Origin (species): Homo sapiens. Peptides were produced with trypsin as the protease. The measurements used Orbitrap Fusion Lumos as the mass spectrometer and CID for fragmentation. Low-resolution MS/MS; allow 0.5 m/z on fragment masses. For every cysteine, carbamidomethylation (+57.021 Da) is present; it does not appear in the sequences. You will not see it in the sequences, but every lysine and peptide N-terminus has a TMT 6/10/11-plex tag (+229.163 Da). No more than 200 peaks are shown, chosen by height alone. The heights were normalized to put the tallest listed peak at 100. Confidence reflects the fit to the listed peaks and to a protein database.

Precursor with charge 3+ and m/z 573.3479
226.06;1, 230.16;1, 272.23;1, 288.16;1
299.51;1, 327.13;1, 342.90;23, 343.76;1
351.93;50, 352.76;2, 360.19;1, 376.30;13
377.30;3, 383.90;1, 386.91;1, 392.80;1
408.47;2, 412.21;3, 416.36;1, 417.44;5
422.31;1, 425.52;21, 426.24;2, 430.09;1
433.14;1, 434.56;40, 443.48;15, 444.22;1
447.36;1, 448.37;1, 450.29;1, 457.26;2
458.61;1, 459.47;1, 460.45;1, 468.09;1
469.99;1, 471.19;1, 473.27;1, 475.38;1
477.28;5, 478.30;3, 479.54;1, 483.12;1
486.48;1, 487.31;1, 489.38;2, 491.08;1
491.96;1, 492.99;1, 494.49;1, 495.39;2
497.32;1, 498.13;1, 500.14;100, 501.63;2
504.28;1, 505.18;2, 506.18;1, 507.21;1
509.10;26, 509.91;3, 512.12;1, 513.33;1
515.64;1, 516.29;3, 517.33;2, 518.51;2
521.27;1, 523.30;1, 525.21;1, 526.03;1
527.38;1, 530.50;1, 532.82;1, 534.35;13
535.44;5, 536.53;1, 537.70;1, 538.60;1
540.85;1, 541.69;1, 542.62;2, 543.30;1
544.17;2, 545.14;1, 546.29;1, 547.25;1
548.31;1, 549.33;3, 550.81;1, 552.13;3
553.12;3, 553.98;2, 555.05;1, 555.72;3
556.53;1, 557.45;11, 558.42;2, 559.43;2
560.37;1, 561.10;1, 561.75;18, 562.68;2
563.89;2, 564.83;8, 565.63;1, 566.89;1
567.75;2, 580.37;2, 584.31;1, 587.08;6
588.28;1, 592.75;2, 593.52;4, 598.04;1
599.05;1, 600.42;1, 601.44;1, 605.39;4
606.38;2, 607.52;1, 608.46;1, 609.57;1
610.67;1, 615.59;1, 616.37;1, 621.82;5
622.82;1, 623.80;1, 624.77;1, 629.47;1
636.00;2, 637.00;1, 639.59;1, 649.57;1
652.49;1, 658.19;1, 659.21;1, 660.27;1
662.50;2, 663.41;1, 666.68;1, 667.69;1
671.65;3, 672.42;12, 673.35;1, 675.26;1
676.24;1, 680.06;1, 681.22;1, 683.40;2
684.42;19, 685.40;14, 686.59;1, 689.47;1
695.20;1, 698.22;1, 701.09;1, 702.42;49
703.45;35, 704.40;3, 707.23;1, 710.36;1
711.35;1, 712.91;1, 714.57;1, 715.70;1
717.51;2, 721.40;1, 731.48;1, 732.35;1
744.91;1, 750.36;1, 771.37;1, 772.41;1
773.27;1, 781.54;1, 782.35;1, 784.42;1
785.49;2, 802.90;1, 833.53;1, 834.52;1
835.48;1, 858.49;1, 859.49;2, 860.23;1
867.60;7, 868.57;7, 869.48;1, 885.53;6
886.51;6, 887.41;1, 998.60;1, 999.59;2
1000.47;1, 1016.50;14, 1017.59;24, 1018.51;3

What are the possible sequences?
NIILTTMPAGTK [confident, 99%]

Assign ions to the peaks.
b7-H2O(2+): 500.14
y5(2+): 351.93
y5: 702.42
b6-H2O(2+): 434.56
b7(2+): 509.10
y8-H2O: 1017.59
y5-H2O: 684.42
b6(2+): 443.48
b7: 1016.50
y1: 376.30
y3: 534.35
b8(2+): 557.45
b6-NH3: 868.57
b6: 885.53
y3 13C: 535.44
y2: 477.28
y6(2+): 417.44
y4: 605.39
y3-H2O: 516.29
y1 13C: 377.30
y8(2+): 518.51
b7-NH3: 999.59
b6-NH3 13C: 869.48
b7-NH3 13C: 1000.47